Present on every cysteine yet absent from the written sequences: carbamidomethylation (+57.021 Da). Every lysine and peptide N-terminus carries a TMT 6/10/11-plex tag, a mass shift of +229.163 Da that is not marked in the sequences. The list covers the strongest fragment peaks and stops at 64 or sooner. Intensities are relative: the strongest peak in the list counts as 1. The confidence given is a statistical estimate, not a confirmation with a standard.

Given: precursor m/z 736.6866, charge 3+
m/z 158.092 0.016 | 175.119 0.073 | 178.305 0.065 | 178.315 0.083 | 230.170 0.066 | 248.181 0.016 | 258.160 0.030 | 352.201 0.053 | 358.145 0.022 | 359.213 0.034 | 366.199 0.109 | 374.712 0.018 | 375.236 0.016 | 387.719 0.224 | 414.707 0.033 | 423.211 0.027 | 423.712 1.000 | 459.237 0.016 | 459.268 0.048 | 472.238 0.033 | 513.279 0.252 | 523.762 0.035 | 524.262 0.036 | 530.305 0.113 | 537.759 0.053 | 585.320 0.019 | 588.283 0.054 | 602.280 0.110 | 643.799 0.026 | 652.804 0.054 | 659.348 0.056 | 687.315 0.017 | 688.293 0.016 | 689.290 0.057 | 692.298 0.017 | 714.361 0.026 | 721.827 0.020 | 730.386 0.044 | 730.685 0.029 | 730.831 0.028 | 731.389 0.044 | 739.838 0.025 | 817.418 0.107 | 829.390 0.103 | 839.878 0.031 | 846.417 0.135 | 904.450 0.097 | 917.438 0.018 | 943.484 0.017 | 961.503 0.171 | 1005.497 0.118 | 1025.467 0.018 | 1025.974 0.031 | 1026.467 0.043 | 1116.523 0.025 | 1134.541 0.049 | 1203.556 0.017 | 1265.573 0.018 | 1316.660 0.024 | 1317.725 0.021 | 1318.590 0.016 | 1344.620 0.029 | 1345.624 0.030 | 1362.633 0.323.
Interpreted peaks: y1 = 175.12 | y5 = 459.27 | y6 = 530.31 | y7 = 659.35 | y8 = 730.39 | y9 = 817.42 | y10 = 904.45 | y11 = 1005.50 | y12 = 1134.54 | y13 = 1265.57 | y14 = 1362.63 | b1 = 359.21 | b2^2 = 258.16 | b4 = 731.39 | b4^2 = 366.20 | b5 = 846.42 | b5^2 = 423.71 | b6^2 = 472.24 | b7^2 = 537.76 | b8 = 1203.56 | b8^2 = 602.28 | b9^2 = 652.80 | b11^2 = 739.84 | b13^2 = 839.88 | y1-NH3 = 158.09 | y6-NH3 = 513.28 | y12-H2O = 1116.52 | y14-H2O = 1344.62 | b3-NH3 = 585.32 | b4-NH3 = 714.36 | b5-NH3 = 829.39 | b5-H2O^2 = 414.71 | b9-H2O^2 = 643.80 | b10-H2O^2 = 687.32 | b11-H2O^2 = 730.83 | prec-H2O^3 = 730.69 | int. PME = 358.15 | cleaved tag = 230.17 | y14-H2O 13C = 1345.62
Leading candidate: ERSEDPMETSSAEAGGGIR (almost certain)
Chemical formula: C85[13C]4H147N26[15N]O36S
Theoretical neutral mass: 2207.0327 Da
Bonds covered: 14 of 18
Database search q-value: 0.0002
Order taken from the database: S3-E4, G15-I18

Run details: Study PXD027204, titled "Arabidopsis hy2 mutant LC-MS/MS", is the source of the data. The sample is from Arabidopsis thaliana. The study asks how the phytochromobilin synthase gene HY2 takes part in the salt stress response of Arabidopsis. Seedlings of wild type (Col-4) and the hy2 mutant were treated with 200 mM NaCl or water (mock) for 5 h. Proteins were compared by TMT6-labelled quantitative proteomics with peptide pre-fractionation. Experimental condition: strain: Col-4; material: seedlings; genotype: wild type; medium: half-strength Murashige and Skoog, 1% sucrose, agar; fraction: 5. Proteins were cut into peptides with trypsin. MS instrument: Orbitrap Fusion Lumos | fragmentation: HCD.